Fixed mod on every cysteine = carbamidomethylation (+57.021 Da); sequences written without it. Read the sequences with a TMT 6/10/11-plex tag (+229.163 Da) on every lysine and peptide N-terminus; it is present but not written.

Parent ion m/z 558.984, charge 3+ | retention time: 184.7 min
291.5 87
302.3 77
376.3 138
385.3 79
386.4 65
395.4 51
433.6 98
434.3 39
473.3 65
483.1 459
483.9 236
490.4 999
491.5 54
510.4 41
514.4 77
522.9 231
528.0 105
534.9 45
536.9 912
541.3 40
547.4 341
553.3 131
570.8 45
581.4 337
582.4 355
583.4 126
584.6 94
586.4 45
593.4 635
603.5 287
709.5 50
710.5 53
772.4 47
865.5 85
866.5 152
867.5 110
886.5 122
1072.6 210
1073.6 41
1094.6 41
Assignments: y2 (490.4); b6^2 (536.9); b7^2 (593.4); y3 (603.5); b6 (1072.6); y1 (376.3); parent-H2O^3 (553.3); b5 (886.5); b6-H2O^2 (528.0); b7-H2O^2 (584.6); y3^2 (302.3); y2-NH3 (473.3); y2 iso1 (491.5); y4^2 (395.4); b4 (772.4); y3-NH3 (586.4); b6 iso1 (1073.6)
Proposed sequence: WQLDNWLNK
Probability: 99%
Other contenders: nothing close
Molecular formula: C73[13C]8H121N17[15N]2O19
Theoretical neutral mass: 1673.9295 Da
Share of listed intensity explained: 56%
Protein match: AF4/FMR2 family member 4 (AFF4, Q9UHB7)
Residues: 472-480
Protein's organism: Homo sapiens
Precursor neutral mass: 1673.930 Da

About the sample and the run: Species of origin: Homo sapiens. The sample: run type: fraction series; strain: Jurkat; material: cells; health: T-cell acute lymphoblastic leukemia cell line; time: 4 hours; tmt channels: vehicle (DMSO) x3, ALV1 1 µM, ALV2 1 µM; fraction: 15. Proteolysis: trypsin. Acquired on Orbitrap Fusion Lumos with CID. MS2 resolution: low (0.5 m/z tolerance).